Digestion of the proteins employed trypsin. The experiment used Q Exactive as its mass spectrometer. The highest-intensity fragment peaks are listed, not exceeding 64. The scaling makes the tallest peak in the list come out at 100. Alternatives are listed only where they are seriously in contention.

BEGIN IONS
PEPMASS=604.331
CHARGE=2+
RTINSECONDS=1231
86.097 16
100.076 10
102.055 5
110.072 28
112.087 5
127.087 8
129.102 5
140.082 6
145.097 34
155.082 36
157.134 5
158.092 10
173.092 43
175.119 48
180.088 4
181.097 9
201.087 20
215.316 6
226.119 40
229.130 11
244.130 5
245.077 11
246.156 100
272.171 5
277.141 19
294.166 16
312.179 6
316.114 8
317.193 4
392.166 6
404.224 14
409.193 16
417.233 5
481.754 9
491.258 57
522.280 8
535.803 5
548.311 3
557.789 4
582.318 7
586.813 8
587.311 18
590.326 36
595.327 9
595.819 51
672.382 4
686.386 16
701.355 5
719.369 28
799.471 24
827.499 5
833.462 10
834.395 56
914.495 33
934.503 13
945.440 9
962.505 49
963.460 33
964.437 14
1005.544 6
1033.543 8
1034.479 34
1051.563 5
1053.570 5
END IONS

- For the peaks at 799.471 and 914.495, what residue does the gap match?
  gap=115.024; residue=aspartate (D); residue mass=115.027

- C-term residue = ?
  Arginine [R].

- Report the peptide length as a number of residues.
  Residues: 10.

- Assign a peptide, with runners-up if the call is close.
  HRDLPTLEAR (very high, 99%)

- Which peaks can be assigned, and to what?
  175.119 → y1
246.156 → y2
686.386 → y6
799.471 → y7
914.495 → y8
535.803 → y9 2+
294.166 → b2
409.193 → b3
522.280 → b4
833.462 → b7
417.233 → b7 2+
962.505 → b8
481.754 → b8 2+
1033.543 → b9
158.092 → y1-NH3
229.130 → y2-NH3
1053.570 → y9-NH3
277.141 → b2-NH3
392.166 → b3-NH3
1005.544 → a9
595.327 → prec-H2O 2+
595.819 → prec-NH3 2+
201.087 → internal EA
86.097 → imm L/I
102.055 → imm E
110.072 → imm H
112.087 → imm R-NH3
Likely also present: ATAEDEVSSAAR [z=2] - b2 173.092, b3 244.130, y3 317.193, y4 404.224, y5 491.258, y6 590.326, y7 719.369, y8 834.395, y10 1034.479